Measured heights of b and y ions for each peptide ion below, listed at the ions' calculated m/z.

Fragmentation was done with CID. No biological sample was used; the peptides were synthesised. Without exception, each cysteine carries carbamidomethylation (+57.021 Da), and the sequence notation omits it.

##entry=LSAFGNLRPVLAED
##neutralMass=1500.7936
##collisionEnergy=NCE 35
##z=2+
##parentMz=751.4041
(263.087,30) "y2"
(334.124,40) "y3"
(419.229,30) "b4"
(447.209,80) "y4"
(476.250,20) "b5"
(513.783,10) "y9++"
(528.303,20) "b10++"
(542.293,90) "y10++"
(546.277,20) "y5"
(584.846,150) "b11++"
(590.293,40) "b6"
(615.828,40) "y11++"
(620.364,210) "b12++"
(643.330,450) "y6"
(651.346,80) "y12++"
(684.885,999) "b13++"
(694.862,210) "y13++"
(703.377,100) "b7"
(799.431,210) "y7"
(859.478,400) "b8"
(912.515,80) "y8"
(956.531,30) "b9"
(1026.558,40) "y9"
(1055.600,140) "b10"
(1083.579,180) "y10"
(1168.684,220) "b11"
(1230.648,30) "y11"
(1239.721,170) "b12"

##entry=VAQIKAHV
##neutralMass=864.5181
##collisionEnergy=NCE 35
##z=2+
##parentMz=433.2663
(171.113,100) "b2"
(255.145,40) "y2"
(299.171,150) "b3"
(326.182,70) "y3"
(348.214,220) "y6++"
(374.727,410) "b7++"
(383.732,999) "y7++"
(412.255,60) "b4"
(454.277,150) "y4"
(567.361,270) "y5"
(611.388,20) "b6"
(695.420,160) "y6"
(748.446,60) "b7"
(766.457,50) "y7"

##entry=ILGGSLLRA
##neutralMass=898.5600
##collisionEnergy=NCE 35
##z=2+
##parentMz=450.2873
(227.175,350) "b2"
(246.156,20) "y2"
(284.197,30) "b3"
(337.203,30) "y7++"
(359.240,60) "y3"
(393.745,60) "y8++"
(405.763,150) "b8++"
(428.250,60) "b5"
(472.324,30) "y4"
(541.334,40) "b6"
(559.356,40) "y5"
(616.378,20) "y6"
(654.419,10) "b7"
(673.399,999) "y7"
(786.483,50) "y8"